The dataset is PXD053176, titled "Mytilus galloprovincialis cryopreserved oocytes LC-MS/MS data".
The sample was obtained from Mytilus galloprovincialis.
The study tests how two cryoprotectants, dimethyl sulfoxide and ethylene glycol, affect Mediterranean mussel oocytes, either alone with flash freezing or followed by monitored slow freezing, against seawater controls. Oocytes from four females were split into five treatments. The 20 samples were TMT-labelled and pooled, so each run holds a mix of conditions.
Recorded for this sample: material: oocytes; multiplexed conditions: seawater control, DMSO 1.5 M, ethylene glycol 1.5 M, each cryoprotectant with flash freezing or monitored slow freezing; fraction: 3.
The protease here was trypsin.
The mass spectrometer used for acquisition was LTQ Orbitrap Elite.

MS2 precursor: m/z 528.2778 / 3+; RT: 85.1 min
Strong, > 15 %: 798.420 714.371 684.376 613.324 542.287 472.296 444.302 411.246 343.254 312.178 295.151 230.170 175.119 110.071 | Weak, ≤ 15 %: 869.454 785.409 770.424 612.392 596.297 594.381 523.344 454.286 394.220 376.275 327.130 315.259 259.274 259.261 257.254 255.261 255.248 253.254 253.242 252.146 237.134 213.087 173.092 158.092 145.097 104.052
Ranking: {"(+229.16)-LEPDNATAMVHR": "99%"}
Chemical formula: C64[13C]4H112N19[15N]O21S | Share of listed intensity explained: 86% | Species: Mytilus galloprovincialis | Precursor neutral mass: 1581.812 Da
Fragment assignments: 472.296 is b(2), 684.376 is b(4), 613.324 is y(5), 175.119 is y(1), 343.254 is b(1), 798.420 is b(5), 542.287 is y(4), 714.371 is y(6), 230.170 is cleaved tag, 295.151 is y(2)-17, 110.071 is H immonium, 411.246 is y(3), 312.178 is y(2), 444.302 is a(2), 315.259 is a(1), 213.087 is PD internal, 770.424 is a(5), 454.286 is b(2)-18, 394.220 is y(3)-17, 173.092 is AT internal, 785.409 is y(7), 158.092 is y(1)-17, 869.454 is b(6), 145.097 is AT-28 internal, 327.130 is PDN internal, 237.134 is VH internal, 104.052 is M immonium, 596.297 is y(5)-17